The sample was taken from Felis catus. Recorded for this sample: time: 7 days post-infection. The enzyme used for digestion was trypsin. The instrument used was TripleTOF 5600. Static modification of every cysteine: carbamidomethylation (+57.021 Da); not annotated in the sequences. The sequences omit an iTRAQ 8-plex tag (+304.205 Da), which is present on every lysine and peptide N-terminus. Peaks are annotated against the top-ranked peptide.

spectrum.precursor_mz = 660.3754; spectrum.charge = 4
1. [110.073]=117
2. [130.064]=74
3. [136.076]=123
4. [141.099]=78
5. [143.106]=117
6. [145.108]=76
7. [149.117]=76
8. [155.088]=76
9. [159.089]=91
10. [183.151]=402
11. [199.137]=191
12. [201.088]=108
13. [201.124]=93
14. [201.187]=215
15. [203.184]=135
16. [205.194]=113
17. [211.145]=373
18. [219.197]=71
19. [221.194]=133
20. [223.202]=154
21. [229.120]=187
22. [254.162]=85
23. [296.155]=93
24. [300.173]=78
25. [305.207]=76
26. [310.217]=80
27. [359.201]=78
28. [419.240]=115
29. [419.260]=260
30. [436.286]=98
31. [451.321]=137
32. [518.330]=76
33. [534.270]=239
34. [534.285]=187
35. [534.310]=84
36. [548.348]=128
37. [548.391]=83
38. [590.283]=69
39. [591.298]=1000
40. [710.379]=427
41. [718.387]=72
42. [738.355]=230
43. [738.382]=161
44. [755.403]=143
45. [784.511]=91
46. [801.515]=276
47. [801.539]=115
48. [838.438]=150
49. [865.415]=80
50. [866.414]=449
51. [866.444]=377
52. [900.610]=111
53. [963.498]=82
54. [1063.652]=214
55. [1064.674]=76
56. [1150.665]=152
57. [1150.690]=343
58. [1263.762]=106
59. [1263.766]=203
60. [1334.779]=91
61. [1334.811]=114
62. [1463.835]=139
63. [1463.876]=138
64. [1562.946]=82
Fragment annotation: 136.076 = immonium Y, 310.217 = internal-PLV, 419.260 = b1, 451.321 = y1, 534.285 = b2, 591.298 = b3, 710.379 = a4, 738.382 = b4, 784.511 = y4-NH3, 801.515 = y4, 838.438 = a5, 866.444 = b5, 900.610 = y5, 963.498 = b6, 1063.652 = y6, 1150.690 = y7, 1263.766 = y8, 1334.811 = y9, 1463.835 = y10, 1562.946 = y11
Rank 1: NDGFQPLVEALSYVPRPK [99%]
Modifications: only the fixed ones
Formula: C107[13C]14H192N30[15N]2O33
Intensity explained: 44%
Cleavages seen: 15 of 17
Protein: Carbonic anhydrase (CA4, A0ABI7XS31)
Residues: 177-194
Species: Felis catus
Precursor neutral mass: 2637.472 Da
Residues whose order the peaks leave open: P15-P17